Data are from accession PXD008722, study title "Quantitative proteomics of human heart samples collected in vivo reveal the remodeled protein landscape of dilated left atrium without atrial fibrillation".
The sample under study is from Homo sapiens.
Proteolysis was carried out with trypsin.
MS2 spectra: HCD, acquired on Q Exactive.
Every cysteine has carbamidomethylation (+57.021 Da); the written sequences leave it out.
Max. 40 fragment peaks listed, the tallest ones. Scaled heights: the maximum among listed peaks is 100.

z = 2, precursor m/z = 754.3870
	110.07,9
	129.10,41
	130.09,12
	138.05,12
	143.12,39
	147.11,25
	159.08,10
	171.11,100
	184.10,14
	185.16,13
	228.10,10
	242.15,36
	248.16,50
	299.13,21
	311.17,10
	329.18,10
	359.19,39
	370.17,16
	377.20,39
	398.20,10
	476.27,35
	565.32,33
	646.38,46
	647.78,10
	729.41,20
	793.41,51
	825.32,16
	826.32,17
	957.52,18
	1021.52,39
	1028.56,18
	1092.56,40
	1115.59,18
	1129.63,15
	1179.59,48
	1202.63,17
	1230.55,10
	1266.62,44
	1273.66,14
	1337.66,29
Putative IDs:
  VAASSAK[+100.0160]M[+15.9949]GLVETK (0.90)
PTMs: succinylation on K7 and oxidation on M8; Formula: C63H110N16O24S; Mass error: -0.3 ppm; Observed mass: 1506.759 Da; Order not shown by the fragments: V1-A2, G9-L10
Marked peaks:
y1-H2O 129.10
y1-NH3 130.09
a2 143.12
y1 147.11
int AS 159.08
b2 171.11
b3 242.15
y2 248.16
b4-H2O 311.17
b4 329.18
y3-H2O 359.19
y3 377.20
b5-H2O 398.20
y4 476.27
y6 646.38
y7-CH4SO 729.41
y7 793.41
y8-CH4SO 957.52
y8 1021.52
y9-CH4SO 1028.56
y9 1092.56
y10-CH4SO 1115.59
y10 1179.59
y11-CH4SO 1202.63
y11 1266.62
y12-CH4SO 1273.66
y12 1337.66